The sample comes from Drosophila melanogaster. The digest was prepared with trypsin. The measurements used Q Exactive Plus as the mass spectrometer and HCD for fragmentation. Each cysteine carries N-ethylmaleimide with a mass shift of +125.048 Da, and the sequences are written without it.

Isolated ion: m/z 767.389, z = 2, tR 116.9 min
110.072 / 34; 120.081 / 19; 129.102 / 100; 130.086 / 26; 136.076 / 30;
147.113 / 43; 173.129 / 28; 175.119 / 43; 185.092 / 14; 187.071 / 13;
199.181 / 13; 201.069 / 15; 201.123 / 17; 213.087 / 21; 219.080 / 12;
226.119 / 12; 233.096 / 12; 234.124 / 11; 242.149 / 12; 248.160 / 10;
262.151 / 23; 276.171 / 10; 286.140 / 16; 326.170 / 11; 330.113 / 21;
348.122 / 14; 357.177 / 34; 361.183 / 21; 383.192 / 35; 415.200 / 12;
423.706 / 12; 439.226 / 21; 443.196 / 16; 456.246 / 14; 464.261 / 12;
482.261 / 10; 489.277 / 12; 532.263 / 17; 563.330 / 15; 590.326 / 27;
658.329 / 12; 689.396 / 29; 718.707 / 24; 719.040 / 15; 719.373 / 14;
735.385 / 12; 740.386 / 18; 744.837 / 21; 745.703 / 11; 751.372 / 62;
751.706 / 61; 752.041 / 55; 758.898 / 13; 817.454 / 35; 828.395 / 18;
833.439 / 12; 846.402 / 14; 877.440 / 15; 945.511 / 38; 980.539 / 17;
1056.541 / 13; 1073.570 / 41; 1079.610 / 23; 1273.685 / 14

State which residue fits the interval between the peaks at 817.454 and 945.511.
It works out to 128.057, which fits glutamine (Q) (residue mass 128.059).

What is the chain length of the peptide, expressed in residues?
It contains 13 residues.

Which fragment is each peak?
175.119,y1
262.151,y2
489.277,y4
590.326,y5
689.396,y6
817.454,y7
945.511,y8
1073.570,y9
1273.685,y11
348.122,b3
1056.541,y9-17
330.113,b3-18
443.196,b4-18
233.096,a2

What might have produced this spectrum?
EMSIQQQVTNISR (0.99)

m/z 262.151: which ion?
The peak at m/z 262.151 belongs to y2, i.e. the last 2 residues (SR), charge 1+.

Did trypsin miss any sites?
Missed cleavages: none.

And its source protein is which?
Symplekin (Sym, Q8MSU4), residues 431 to 443.

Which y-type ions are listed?
y1, y2, y4, y5, y6, y7, y8, y9 and y11.